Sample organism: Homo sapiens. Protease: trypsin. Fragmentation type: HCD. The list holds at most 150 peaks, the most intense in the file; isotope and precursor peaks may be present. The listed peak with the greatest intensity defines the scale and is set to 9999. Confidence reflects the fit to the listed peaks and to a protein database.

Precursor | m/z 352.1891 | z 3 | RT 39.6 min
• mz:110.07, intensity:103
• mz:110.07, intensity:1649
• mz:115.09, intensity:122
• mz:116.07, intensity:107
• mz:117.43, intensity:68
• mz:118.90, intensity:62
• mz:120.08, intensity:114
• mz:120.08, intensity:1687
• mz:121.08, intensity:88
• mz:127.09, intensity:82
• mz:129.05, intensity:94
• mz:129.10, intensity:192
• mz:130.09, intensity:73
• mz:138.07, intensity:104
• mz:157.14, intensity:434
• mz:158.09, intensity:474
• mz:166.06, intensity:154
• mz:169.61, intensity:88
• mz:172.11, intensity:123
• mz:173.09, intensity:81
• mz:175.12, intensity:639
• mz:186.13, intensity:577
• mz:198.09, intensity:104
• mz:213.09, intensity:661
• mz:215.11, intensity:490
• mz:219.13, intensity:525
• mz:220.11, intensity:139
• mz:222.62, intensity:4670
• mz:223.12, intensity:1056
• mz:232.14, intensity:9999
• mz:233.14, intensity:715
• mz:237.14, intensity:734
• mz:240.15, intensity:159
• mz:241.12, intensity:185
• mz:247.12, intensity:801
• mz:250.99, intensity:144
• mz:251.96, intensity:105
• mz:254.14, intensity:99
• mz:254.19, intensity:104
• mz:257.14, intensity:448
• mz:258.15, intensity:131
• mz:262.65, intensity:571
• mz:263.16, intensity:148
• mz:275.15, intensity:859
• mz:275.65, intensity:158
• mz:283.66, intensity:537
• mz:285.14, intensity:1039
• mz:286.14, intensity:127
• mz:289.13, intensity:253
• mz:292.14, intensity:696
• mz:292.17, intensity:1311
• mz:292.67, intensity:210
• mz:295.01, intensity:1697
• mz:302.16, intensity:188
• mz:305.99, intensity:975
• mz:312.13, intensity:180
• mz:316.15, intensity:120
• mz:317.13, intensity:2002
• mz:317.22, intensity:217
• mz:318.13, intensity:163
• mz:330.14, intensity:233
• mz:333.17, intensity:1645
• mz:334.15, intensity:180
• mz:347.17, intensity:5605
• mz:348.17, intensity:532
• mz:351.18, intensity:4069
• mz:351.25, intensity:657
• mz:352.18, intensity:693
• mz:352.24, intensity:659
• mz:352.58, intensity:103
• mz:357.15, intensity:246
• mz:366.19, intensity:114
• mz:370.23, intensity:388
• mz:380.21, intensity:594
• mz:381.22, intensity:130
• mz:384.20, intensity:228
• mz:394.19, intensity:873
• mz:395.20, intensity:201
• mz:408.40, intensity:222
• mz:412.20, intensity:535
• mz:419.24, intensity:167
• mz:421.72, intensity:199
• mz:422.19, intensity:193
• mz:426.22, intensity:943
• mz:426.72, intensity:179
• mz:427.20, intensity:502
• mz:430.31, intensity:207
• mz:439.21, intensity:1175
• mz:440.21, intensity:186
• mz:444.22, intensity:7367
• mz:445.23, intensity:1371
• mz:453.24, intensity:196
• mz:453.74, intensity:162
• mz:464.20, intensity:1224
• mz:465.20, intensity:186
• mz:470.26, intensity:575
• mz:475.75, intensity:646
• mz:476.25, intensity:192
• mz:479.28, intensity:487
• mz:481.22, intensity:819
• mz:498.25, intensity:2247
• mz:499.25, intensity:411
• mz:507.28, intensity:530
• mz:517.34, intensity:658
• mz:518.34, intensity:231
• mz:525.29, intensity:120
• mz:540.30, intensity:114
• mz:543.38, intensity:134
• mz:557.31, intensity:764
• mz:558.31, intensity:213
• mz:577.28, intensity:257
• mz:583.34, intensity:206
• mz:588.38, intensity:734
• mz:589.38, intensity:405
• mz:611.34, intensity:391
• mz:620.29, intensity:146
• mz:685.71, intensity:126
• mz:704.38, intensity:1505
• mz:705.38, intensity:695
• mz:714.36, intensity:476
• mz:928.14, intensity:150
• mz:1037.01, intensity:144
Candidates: {"NVHFLPDGR": "99%"}
Calculated mass: 1053.5356 Da
Mass error: +9.4 ppm
Observed mass: 1053.545 Da
Residues the ladder does not order: N1-H3
Fragment ions: y2 at 232.14, y4 at 444.22, y3 at 347.17, y4^2 at 222.62, b4 at 498.25, imm(F) at 120.08, imm(H) at 110.07, b3-H2O at 333.17, y6 at 704.38, y4 isotope at 445.23, y4^2 isotope at 223.12, internal HF at 285.14, y4-H2O at 426.22, b4-NH3 at 481.22, y5 at 557.31, internal VH at 237.14, y2 isotope at 233.14, y6 isotope at 705.38, internal PD at 213.09, y1 at 175.12, a2 at 186.13, a4 at 470.26, y3 isotope at 348.17, y4-NH3 at 427.20, y2-NH3 at 215.11, y1-NH3 at 158.09, internal HF-CO at 257.14, b4 isotope at 499.25, b5 at 611.34, y3-NH3 at 330.14, y5 isotope at 558.31, a5 at 583.34, b4-NH3^2 at 241.12, b3-NH3 at 334.15, internal HF-CO isotope at 258.15, internal HF isotope at 286.14, imm(F) isotope at 121.08